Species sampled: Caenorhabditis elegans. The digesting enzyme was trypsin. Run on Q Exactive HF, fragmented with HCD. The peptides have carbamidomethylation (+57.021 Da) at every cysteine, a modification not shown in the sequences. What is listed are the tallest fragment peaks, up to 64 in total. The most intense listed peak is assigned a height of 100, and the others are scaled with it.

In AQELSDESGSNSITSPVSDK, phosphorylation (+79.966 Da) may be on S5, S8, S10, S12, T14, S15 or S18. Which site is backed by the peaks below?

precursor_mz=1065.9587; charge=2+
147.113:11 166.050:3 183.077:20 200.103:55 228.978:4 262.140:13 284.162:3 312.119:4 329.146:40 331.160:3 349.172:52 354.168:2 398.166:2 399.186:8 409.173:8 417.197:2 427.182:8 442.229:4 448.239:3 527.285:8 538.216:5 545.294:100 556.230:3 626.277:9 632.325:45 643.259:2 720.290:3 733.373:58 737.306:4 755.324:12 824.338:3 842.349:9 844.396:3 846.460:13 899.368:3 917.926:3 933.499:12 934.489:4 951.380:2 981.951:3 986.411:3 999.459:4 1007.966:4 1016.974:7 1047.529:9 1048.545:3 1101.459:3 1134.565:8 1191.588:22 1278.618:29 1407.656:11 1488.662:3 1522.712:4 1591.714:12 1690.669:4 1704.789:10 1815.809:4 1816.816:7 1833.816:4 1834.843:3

The site is S5: AQELS[Phospho]DESGSNSITSPVSDK. The signal assigned to y13 at 1278.618 and y14 at 1407.656 is compatible with S5 and not with S8. The observation of y12 at 1191.588, y13 at 1278.618 and y14 at 1407.656 is consistent with S5 and inconsistent with S10. Take y12 at 1191.588, y13 at 1278.618 and y14 at 1407.656: this evidence fits S5 and not S12.

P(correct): 0.99
Fragment annotation: 147.113 y1; 183.077 b2-17; 200.103 b2; 262.140 y2; 284.162 internal SPV; 312.119 b3-17; 329.146 b3; 331.160 y3-18; 349.172 y3; 399.186 internal PVSD; 442.229 b4; 448.239 y4; 527.285 y5-18; 545.294 y5; 626.277 b6-98; 632.325 y6; 733.373 y7; 755.324 b7-98; 842.349 b8-98; 846.460 y8; 899.368 b9-98; 986.411 b10-98; 1016.974 p-98^2+; 1047.529 y10; 1134.565 y11; 1191.588 y12; 1278.618 y13; 1407.656 y14; 1591.714 y16-98; 1704.789 y17-98